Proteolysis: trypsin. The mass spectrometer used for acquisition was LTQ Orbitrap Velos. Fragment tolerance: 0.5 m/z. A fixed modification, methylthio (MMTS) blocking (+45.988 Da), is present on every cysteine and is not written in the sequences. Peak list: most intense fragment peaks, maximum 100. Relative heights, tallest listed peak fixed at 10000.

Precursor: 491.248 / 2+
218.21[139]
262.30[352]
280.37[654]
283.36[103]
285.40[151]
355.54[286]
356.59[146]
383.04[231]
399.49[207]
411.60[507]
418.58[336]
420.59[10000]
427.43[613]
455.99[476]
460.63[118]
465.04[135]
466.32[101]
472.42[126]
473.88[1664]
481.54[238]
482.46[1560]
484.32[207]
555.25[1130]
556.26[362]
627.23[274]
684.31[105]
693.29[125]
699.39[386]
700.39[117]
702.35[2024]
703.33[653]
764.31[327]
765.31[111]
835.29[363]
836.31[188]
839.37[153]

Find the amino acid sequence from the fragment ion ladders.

In neutral form, the 2+ precursor at m/z 491.248 has a mass of 980.481 Da.

y series | from C-terminus | start H2O + H+ (19.018):
y 484.32: +465.30 = an unresolved gap
y 555.25: +70.93 = A
y 702.35: +147.10 = F
From the last y ion to the intact peptide (MH+): 279.14 = an unresolved gap

From the N-terminus, the b series, with one proton (1.007) as its origin:
b 280.37: +279.36 = an unresolved gap
b 427.43: +147.06 = F
b 627.23: +199.80 = possibly A + E, or L/I + S, or T + V
b 764.31: +137.08 = H
b 835.29: +70.98 = A
MH+ less water exceeds the last b ion by 128.19, corresponding to K/Q

Joining the ladders at b 627.23 and y 484.32: 129.05 = E

Partial sequence: {279.36}FAEHA(K/Q).

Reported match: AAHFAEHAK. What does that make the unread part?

Gap 279.36 -> AAH (279.133)
The peptide's calculated mass is 980.483 Da.

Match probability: 99%
Explained peaks: y4 = 484.32, y5 = 555.25, y6 = 702.35, y7^2 = 420.59, y8^2 = 455.99, b3 = 280.37, b4 = 427.43, b6 = 627.23, b7 = 764.31, b8 = 835.29, b3-H2O = 262.30, prec-H2O^2 = 482.46, y5+i = 556.26, y6+i = 703.33, b7+i = 765.31, b8+i = 836.31